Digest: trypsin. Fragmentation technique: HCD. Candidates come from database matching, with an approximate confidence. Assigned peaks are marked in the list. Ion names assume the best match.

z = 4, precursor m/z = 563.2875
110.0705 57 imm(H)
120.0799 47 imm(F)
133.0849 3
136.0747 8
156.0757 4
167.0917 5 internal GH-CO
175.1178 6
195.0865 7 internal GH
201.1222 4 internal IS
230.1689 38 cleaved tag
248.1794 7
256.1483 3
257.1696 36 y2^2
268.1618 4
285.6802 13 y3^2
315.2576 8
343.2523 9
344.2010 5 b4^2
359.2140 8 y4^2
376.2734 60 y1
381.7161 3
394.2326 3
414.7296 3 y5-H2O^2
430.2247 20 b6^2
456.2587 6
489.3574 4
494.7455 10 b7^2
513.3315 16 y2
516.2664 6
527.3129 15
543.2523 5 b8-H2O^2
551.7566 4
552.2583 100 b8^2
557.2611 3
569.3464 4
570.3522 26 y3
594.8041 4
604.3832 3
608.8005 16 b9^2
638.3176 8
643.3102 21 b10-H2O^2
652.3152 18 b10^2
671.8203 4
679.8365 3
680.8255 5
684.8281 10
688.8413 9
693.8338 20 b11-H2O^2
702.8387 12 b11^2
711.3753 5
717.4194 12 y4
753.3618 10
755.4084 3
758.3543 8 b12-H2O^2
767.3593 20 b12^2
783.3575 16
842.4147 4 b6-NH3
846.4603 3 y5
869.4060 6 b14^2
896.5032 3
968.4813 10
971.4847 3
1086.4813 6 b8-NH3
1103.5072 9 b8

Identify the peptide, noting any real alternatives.
(+229.16)-VSRDGDEDISTEFGHK(+229.16) (0.99)

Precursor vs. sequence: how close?
m/z calculated: 563.2905. Resulting error: -5.4 ppm.

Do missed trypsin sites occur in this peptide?
Missed cleavages: 1; C-terminal to R3.

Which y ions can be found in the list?
y1, y2, y3, y4 and y5.